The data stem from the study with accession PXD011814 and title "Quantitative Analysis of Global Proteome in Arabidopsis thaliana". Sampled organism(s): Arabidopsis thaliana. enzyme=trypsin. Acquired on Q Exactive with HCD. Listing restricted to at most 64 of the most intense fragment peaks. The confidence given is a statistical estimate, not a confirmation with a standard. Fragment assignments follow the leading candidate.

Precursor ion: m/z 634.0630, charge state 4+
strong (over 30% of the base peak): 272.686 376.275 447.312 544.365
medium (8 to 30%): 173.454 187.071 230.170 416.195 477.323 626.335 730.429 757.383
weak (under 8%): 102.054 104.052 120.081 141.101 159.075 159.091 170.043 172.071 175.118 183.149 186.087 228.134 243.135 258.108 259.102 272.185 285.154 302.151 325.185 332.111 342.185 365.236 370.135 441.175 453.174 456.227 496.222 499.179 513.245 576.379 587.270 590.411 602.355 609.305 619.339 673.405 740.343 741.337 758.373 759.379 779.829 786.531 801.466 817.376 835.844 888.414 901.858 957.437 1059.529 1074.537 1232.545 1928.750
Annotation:
mz,ion
376.28,y1
447.31,y2
544.37,y3
272.69,y3²⁺
673.41,y4
730.43,y5
801.47,y6
1059.53,y19²⁺
302.15,b3
416.20,b4
513.25,b5
626.34,b6
888.41,b8
1232.55,b12
496.22,b5-NH3
609.31,b6-NH3
740.34,b7-NH3
957.44,b9-H2O
159.08,int SA
172.07,int GN
186.09,int NA
187.07,int GE
228.13,int IN
243.14,int EL
258.11,int AGE
259.10,int SGN
285.15,int GIN
325.19,int INP
342.19,int PIM
456.23,int NPIM
102.05,imm E
104.05,imm M
230.17,tag ion
Peptide: MGINPIMMSAGELESGNAGEPAK[TMT6plex]
Certainty: high
Lower-ranked matches: -
Chemical formula: C103[13C]4H178N27[15N]O36S3 | Error: +0.1 ppm | Explained intensity: 73% | Residues whose order the peaks leave open: M1-I3, S9-E12, L13-N17